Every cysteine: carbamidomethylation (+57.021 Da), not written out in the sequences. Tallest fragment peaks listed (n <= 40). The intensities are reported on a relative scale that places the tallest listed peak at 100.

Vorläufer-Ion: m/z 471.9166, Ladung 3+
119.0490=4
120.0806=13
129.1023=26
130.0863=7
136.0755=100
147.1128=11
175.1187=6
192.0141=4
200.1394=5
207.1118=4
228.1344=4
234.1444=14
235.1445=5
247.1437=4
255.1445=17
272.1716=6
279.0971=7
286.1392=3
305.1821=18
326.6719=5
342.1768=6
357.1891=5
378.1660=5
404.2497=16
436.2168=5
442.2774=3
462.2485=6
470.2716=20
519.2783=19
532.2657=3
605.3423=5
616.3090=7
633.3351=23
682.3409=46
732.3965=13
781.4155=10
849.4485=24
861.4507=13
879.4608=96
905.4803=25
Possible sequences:
- KNNLYVYDVASK (confident, 99%)
Formula: C64H100N16O20
Monoisotopic mass: 1412.7300 Da
Share of listed intensity explained: 61%
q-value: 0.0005
Protein match: Peptidase family S9B, dipeptidylpeptidase IV domain protein (Fjoh_1419, A5FK22)
Measured neutral mass: 1412.728 Da
Peak labels:
y_1 147.1128
y_2 234.1444
y_3 305.1821
y_4 404.2497
y_5 519.2783
y_6 682.3409
y_7 781.4155
b_3 357.1891
b_4 470.2716
b_5 633.3351
b_6 732.3965
y_1-18 129.1023
y_1-17 130.0863
b_5-17 616.3090
a_4 442.2774
a_5 605.3423
int NL-28 200.1394
int NL 228.1344
int YD 279.0971
int DVA 286.1392
int NNL 342.1768
int VYD 378.1660
Y immonium 136.0755

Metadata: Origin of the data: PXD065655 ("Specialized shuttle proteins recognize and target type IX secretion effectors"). The material is from Flavobacterium johnsoniae. Proteolytic enzyme: trypsin. Instrument used: Q Exactive Plus. Peaks come from MaxQuant's processed lists, in which most multiply charged fragments are given as 1+.